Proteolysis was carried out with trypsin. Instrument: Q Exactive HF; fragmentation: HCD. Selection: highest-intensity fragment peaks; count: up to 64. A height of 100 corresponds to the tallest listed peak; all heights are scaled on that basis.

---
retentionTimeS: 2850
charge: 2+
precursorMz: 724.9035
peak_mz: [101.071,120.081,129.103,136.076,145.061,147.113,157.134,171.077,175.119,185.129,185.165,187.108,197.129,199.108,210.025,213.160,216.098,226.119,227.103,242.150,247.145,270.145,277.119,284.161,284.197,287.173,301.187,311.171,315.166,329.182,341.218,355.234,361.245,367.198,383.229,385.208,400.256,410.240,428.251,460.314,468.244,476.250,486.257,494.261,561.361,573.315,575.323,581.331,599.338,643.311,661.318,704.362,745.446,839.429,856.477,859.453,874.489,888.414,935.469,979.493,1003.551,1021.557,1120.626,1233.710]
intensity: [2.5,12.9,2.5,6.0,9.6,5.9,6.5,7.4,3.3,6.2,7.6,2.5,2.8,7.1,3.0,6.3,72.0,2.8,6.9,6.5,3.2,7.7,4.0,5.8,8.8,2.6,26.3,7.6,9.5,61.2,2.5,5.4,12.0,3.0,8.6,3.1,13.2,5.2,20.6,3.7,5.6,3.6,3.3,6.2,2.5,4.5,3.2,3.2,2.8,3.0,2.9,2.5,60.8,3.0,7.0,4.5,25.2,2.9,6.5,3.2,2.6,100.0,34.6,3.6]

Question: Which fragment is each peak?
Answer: 120.081 imm. F, 129.103 y1-H2O, 145.061 b2, 147.113 y1, 157.134 int(AL-CO), 185.129 int(AL), 185.165 int(LV-CO), 199.108 int(EP-CO), 213.160 int(LV), 216.098 b3, 227.103 int(EP), 242.150 int(GAL), 247.145 int(VF), 277.119 int(FE), 284.197 int(ALV), 301.187 a4, 311.171 b4-H2O, 329.182 b4, 341.218 int(GALV), 361.245 y3, 385.208 int(PSTV), 400.256 a5, 410.240 b5-H2O, 428.251 b5, 460.314 y4, 486.257 int(PSTVT), 561.361 y5, 575.323 b6, 599.338 int(PSTVTI), 704.362 b7, 745.446 y7, 856.477 y8-H2O, 874.489 y8, 1003.551 y9-H2O, 1021.557 y9, 1120.626 y10, 1233.710 y11

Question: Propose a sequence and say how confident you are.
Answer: SGALVFEPSTVTIK (prob. 99%)

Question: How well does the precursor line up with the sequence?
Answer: The calculated m/z equals 724.9034; accordingly, the error equals +0.1 ppm.